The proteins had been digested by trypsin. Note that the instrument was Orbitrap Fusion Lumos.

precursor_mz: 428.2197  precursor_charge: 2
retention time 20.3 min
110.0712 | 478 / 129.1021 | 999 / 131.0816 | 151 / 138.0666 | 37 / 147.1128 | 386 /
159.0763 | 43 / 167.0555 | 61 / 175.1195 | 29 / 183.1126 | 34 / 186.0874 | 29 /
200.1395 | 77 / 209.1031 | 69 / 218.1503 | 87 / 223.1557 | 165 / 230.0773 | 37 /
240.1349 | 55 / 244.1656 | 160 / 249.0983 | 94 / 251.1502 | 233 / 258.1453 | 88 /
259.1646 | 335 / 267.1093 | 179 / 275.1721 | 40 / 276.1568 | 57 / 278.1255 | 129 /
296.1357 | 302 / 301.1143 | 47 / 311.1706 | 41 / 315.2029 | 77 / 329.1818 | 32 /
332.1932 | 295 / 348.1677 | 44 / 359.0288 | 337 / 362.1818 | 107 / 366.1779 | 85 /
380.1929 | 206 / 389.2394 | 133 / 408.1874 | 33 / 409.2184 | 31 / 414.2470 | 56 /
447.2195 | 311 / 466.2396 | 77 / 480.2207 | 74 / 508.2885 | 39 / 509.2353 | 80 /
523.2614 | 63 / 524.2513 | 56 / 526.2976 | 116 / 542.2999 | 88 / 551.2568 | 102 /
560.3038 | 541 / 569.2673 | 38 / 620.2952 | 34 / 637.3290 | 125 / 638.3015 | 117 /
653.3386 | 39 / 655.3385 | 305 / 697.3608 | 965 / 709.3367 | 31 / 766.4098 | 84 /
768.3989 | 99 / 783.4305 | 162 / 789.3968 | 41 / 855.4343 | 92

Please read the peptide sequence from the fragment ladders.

From precursor m/z 428.2197 and charge 2+, the neutral mass comes to 854.425 Da.

Start at 19.018 (water plus a proton) and follow the y series from the C-terminus:
y1 147.1128: +128.0950 = K
y2 218.1503: +71.0375 = A
y3 275.1721: +57.0218 = G
y4 332.1932: +57.0211 = G
y5 447.2195: +115.0263 = D
y6 560.3038: +113.0843 = L/I
y7 697.3608: +137.0570 = H
y8 768.3989: +71.0381 = A
From the final y ion to the full peptide (MH+): 87.03 = S

b ladder (N-terminus first), start = proton (1.007):
b2 159.0763: +158.0690 = perhaps A + S, or G + T (order unknown)
b3 296.1357: +137.0594 = H
b4 409.2184: +113.0827 = L/I
b5 524.2513: +115.0329 = D

The sequence assigned to this spectrum is SAHLDGGAK, and its computed mass is 854.425 Da. Caveat: nothing in these steps tells L from I.

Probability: 99%
Assignments: 110.07 (imm(H)), 129.10 (y1-H2O), 131.08 (a2), 147.11 (y1), 159.08 (b2), 186.09 (int GGA), 200.14 (y2-H2O), 209.10 (int AH), 218.15 (y2), 223.16 (int HL-CO), 230.08 (int DGG), 251.15 (int HL), 258.15 (y3-NH3), 275.17 (y3), 278.13 (b3-H2O), 296.14 (b3), 301.11 (int DGGA), 332.19 (y4), 366.18 (int HLD), 409.22 (b4), 447.22 (y5), 524.25 (b5), 542.30 (y6-H2O), 560.30 (y6), 697.36 (y7), 768.40 (y8), 855.43 (prec)